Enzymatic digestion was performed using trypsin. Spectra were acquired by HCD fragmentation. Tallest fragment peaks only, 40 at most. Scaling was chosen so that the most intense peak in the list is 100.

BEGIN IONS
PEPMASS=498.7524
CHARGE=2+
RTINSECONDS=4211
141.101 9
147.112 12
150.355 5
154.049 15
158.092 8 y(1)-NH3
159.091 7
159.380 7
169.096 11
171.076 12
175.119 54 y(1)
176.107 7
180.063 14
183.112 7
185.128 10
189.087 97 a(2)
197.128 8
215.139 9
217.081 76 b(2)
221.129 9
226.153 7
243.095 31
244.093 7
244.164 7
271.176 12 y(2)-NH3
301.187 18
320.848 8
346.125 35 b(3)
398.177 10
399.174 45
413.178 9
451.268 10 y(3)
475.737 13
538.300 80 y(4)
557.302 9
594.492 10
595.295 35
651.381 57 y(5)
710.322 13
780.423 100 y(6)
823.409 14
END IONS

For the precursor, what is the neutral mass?
995.490 Da, found by subtracting 1.00728 from the m/z and multiplying the difference by 2.

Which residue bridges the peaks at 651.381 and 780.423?
Observed 129.042, residue mass 129.043, matched to glutamate (E).

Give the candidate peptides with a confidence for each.
* SEEISYLR (0.99)